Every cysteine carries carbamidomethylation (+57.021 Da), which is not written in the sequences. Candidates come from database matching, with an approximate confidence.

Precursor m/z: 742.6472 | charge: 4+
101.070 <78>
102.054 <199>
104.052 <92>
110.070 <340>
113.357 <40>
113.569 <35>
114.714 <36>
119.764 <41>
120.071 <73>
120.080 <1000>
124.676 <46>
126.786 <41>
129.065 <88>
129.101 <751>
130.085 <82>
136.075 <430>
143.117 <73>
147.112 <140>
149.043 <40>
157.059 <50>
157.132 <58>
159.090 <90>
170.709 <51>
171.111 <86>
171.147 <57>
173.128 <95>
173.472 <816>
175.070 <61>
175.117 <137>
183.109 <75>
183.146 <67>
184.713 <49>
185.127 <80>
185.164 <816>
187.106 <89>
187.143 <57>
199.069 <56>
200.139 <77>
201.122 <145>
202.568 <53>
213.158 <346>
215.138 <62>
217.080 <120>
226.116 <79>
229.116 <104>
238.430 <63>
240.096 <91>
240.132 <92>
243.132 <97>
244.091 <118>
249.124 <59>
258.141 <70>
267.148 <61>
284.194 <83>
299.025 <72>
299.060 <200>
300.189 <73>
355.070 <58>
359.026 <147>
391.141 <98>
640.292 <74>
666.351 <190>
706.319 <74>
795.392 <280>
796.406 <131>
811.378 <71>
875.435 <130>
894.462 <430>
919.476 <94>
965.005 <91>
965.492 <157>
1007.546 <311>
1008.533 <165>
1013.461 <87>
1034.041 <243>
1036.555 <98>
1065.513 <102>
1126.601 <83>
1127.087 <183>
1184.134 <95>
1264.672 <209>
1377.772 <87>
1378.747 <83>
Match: VLSSSEISVHWEHVLEKIVESYQIR (high)
Mods: none
Theoretical neutral mass: 2966.5502 Da
Error: +3.2 ppm
Bonds covered: 10 of 24
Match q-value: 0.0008
Protein's organism: Homo sapiens
Fragment matches: {"y1": 175.117, "y5": 666.351, "y6": 795.392, "y7": 894.462, "y8": 1007.546, "y10": 1264.672, "y11": 1377.772, "y15++": 965.005, "b2": 213.158, "b3": 300.189, "a2": 185.164, "int(SSSE)": 391.141, "imm. Q": 101.070, "imm. E": 102.054, "imm. H": 110.070, "imm. Y": 136.075, "imm. W": 159.090}

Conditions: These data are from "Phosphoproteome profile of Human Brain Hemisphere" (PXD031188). Sampled organism(s): Homo sapiens. Cleavage enzyme: trypsin. The fragmentation method was HCD, and the measurements were made on Orbitrap Fusion.